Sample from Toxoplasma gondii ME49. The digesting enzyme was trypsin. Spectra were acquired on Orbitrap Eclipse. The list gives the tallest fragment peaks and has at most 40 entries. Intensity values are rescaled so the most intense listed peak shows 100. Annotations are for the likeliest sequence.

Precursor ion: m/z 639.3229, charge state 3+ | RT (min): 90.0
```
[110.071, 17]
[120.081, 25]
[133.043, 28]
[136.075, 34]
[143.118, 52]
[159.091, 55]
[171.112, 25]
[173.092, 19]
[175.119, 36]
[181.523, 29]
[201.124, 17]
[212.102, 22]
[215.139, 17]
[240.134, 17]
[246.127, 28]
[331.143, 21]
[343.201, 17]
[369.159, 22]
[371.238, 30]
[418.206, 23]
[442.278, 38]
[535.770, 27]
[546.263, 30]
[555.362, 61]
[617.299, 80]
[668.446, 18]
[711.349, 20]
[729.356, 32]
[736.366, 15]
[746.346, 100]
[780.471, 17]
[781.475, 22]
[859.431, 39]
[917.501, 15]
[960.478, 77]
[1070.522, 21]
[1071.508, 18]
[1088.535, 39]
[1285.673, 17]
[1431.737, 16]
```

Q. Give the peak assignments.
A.
175.119	y1 +R
418.206	y3 +NE
546.263	y4 +Q
617.299	y5 +A
746.346	y6 +E
859.431	y7 +L
960.478	y8 +T
1088.535	y9 +Q
729.356	b7
1070.522	y9-H2O
1071.508	y9-NH3
535.770	y9-H2O²⁺
369.159	b3-H2O
711.349	b7-H2O
173.092	a2
143.118	int AV-CO
171.112	int AV
201.124	int SL
215.139	int TL
343.201	int QTL
159.091	imm W

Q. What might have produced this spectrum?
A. EAWASLAVQTLEAQNER
Assignment confidence: 99%

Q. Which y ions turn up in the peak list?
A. y1, y3, y4, y5, y6, y7, y8 and y9.

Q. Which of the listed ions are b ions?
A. b7.

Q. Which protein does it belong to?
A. SWI2/SNF2 ISWI-like SANT (SANT, S8GK42), residues 887 to 903.